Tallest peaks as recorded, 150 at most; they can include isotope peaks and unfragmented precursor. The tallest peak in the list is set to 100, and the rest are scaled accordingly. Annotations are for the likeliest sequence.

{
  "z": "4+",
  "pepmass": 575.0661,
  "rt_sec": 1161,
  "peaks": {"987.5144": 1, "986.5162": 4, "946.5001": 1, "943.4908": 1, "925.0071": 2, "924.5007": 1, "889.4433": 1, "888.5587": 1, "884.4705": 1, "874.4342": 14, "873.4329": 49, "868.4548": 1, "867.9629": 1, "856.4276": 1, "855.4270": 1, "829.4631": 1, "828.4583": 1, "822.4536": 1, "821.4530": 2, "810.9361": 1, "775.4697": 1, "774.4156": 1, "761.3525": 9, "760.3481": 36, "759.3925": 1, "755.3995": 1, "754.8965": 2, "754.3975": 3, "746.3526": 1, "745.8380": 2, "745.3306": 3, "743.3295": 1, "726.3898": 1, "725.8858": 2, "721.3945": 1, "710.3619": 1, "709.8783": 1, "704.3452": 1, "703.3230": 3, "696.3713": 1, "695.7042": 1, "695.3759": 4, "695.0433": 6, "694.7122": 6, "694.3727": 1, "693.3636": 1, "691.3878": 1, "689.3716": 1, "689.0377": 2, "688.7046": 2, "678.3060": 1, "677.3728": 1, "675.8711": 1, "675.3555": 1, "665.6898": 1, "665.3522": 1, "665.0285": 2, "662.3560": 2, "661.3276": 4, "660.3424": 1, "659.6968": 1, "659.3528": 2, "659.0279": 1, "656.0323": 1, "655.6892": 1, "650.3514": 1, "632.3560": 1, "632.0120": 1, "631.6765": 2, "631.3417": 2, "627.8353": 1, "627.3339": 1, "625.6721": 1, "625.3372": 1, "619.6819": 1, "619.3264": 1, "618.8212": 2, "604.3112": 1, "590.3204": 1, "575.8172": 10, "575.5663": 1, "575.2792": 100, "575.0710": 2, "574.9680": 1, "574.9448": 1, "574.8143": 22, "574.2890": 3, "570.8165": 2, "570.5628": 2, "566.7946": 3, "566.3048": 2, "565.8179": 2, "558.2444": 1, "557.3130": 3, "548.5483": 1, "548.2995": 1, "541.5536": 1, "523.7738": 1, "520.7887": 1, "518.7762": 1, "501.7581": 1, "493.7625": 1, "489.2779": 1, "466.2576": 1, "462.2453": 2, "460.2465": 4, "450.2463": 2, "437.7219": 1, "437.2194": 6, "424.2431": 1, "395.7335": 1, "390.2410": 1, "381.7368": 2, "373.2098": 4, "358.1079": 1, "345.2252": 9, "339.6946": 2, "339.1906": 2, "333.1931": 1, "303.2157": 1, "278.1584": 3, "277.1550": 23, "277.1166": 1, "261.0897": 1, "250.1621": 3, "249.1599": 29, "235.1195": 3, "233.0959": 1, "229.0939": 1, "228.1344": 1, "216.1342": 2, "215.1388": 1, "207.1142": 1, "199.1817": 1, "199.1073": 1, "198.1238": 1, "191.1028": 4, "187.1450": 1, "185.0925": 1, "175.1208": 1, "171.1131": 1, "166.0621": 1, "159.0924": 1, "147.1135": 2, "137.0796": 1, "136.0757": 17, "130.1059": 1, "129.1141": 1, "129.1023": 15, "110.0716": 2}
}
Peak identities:
191.10  y2 +TA
828.46  y8
943.49  y9 +D
618.82  y12^2 +GHV
675.36  y13^2 +I
725.89  y14^2 +T
754.40  y15^2 +G
810.94  y16^2 +I
867.96  y17^2 +N
924.50  y18^2 +L
662.36  y19^3 +H
694.71  y20^3 +P
216.13  b2 +SK
450.25  b4 +PH
677.37  b6 +LN
339.19  b6^2
395.73  b7^2 +I
424.24  b8^2 +G
665.35  b19^3
198.12  b2-H2O
199.11  b2-NH3
660.34  b6-NH3
829.46  b8-H2O
466.26  b9-NH3^2
570.56  precursor-H2O^4
110.07  Imm-H
339.69  b6^2 M+1
570.82  precursor-H2O^4 M+1
619.33  y12^2 M+1
665.69  b19^3 M+1
695.04  y20^3 M+1
695.38  y20^3 M+2
695.70  y20^3 M+3
726.39  y14^2 M+1
754.90  y15^2 M+1
755.40  y15^2 M+2
925.01  y18^2 M+1
Leading candidate: SKPHLNIGTIGHVDHGKTTLTA
Confidence: very likely, 90%
Chemical formula: C100H165N31O31; Calculated mass: 2296.2288 Da; Explained intensity: 12%; Cleavages seen: 13 of 21; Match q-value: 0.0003; Protein: Elongation factor Tu (tuf, F0RA37); Residues: 9-30; Protein's organism: Cellulophaga lytica; Specificity: one end was not made by the enzyme; Order not fixed by the main ion series: S1-K2, G11-V13, H15-T19, T21-A22

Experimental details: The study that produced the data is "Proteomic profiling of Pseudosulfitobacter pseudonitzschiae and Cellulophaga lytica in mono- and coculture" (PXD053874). Species listed for the study: Cellulophaga lytica and Pseudosulfitobacter pseudonitzschiae. Experimental condition: material: cells from agar colonies; medium: RMAR agar (1.2% agar). The peptides result from digestion with trypsin. MS instrument: Orbitrap Exploris 480 | fragmentation: HCD.